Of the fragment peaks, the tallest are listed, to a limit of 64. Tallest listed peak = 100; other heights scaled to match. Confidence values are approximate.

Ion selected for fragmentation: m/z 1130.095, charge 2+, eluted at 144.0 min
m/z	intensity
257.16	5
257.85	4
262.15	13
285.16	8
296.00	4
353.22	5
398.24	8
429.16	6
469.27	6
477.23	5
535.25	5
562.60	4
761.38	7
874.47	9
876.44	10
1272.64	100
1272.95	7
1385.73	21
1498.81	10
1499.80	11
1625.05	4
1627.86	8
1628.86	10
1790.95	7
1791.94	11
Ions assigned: 257.16 = a4, 262.15 = y2, 285.16 = b4, 398.24 = b5, 469.27 = b6, 477.23 = int LAYE, 535.25 = y5, 761.38 = b8, 874.47 = b9, 876.44 = y8, 1272.64 = y12, 1385.73 = y13, 1498.81 = y14, 1499.80 = y14 isotope, 1627.86 = y15, 1628.86 = y15 isotope
Proposed peptide: AGGVLAYELLPALDEVLASDSR [0.90]
Chemical formula: C100H163N25O34
Intensity explained: 83%
Backbone bonds with an ion: 10 of 21
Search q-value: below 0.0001
Protein: Alpha-N-acetylglucosaminidase (NAGLU, P54802)
Residues: 594-615
Taxon: Homo sapiens
Order not fixed by the main ion series: A1-V4, P11-D14, E15-L17, A18-D20, S21-R22

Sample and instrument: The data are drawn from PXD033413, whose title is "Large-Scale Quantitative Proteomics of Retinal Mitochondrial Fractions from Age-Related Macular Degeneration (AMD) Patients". The sample was sourced from Homo sapiens. Recorded for this sample: material: retinal pigment epithelium, organelle-enriched fraction; clinical group: early AMD (Minnesota Grading System stage 2). Proteins were digested with trypsin. The peptides were measured on Orbitrap Fusion Lumos.